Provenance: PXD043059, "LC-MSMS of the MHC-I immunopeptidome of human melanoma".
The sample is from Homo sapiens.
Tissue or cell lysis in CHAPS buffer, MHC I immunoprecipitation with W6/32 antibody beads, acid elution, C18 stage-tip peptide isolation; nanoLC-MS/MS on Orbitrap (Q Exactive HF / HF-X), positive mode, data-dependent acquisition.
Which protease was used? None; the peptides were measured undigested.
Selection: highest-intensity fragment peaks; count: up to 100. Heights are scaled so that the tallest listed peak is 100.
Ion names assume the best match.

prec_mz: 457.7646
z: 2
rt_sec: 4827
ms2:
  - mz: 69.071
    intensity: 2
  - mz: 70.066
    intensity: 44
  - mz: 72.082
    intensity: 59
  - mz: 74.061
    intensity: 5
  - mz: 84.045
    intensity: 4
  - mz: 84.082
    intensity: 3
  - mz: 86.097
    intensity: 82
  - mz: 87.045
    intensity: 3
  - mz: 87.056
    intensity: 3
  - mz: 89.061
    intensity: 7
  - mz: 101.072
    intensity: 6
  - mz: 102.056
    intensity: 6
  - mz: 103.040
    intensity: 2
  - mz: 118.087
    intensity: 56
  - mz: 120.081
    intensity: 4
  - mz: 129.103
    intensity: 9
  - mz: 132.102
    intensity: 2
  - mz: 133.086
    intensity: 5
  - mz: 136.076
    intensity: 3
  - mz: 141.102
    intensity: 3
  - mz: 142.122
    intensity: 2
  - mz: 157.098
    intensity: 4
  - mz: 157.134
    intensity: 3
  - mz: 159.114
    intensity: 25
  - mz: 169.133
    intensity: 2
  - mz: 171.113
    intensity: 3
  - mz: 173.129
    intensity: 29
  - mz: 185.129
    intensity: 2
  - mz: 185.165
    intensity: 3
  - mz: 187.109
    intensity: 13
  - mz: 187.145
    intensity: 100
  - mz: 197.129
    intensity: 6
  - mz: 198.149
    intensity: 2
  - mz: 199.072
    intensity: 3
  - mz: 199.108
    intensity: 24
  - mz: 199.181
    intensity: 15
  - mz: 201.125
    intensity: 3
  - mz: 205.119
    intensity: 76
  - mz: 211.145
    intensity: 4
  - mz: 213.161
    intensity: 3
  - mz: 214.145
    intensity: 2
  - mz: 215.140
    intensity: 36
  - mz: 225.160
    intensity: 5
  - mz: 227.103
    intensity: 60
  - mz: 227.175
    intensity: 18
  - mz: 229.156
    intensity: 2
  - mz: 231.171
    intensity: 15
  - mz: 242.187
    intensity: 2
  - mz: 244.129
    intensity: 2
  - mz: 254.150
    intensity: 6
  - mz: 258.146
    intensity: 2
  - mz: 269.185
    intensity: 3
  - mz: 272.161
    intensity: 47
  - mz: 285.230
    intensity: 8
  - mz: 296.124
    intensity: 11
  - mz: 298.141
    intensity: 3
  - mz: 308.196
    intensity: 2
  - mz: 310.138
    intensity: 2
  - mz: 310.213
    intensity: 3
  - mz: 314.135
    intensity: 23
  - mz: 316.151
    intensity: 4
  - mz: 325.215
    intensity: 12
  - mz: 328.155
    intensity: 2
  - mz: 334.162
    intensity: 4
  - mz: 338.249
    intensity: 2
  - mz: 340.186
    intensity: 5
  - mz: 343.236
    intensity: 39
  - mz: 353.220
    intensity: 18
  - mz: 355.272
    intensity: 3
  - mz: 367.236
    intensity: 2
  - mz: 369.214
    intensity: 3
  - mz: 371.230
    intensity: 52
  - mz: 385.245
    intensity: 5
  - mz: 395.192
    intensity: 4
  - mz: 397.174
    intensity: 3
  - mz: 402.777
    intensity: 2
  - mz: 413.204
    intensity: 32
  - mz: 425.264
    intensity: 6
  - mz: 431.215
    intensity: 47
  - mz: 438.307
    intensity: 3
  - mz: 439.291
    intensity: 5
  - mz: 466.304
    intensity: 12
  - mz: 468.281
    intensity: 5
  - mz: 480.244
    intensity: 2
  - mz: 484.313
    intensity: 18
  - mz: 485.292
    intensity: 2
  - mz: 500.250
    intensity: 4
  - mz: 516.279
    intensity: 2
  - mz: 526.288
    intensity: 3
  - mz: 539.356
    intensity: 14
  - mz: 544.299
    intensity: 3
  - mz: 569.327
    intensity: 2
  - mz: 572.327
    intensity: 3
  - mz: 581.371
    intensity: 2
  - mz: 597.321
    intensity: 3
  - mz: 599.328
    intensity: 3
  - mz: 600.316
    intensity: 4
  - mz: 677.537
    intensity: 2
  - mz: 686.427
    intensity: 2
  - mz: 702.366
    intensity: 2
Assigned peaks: {"y1 +V": 118.087, "y2 +S": 205.119, "y3 +E": 334.162, "y4 +P": 431.215, "y5 +I": 544.299, "b2 +TL": 215.140, "b3 +G": 272.161, "b4 +V": 371.230, "b5 +I": 484.313, "b6 +P": 581.371, "y2-H2O": 187.109, "y3-H2O": 316.151, "y4-H2O": 413.204, "y5-H2O": 526.288, "b2-H2O": 197.129, "b3-H2O": 254.150, "b4-H2O": 353.220, "b5-H2O": 466.304, "a1": 74.061, "a2": 187.145, "a4": 343.236, "int GV-CO": 129.103, "int GV": 157.098, "int LG": 171.113, "int VI-CO": 185.165, "int PE-CO": 199.108, "int IP": 211.145, "int VI": 213.161, "int PE": 227.103, "int PES-H2O": 296.124, "int VIP": 310.213, "int PES": 314.135, "int IPE": 340.186, "int GVIP": 367.236, "immonium P": 70.066, "immonium V": 72.082, "immonium E-H2O": 84.045, "immonium L/I": 86.097, "immonium E": 102.056}
Peptide matches:
- TLGVIPESV (99%)
Molecular formula: C41H71N9O14; Theoretical neutral mass: 913.5120 Da; Error: +2.8 ppm; Intensity explained: 76%; Backbone bonds with an ion: 7 of 8; Organism: Homo sapiens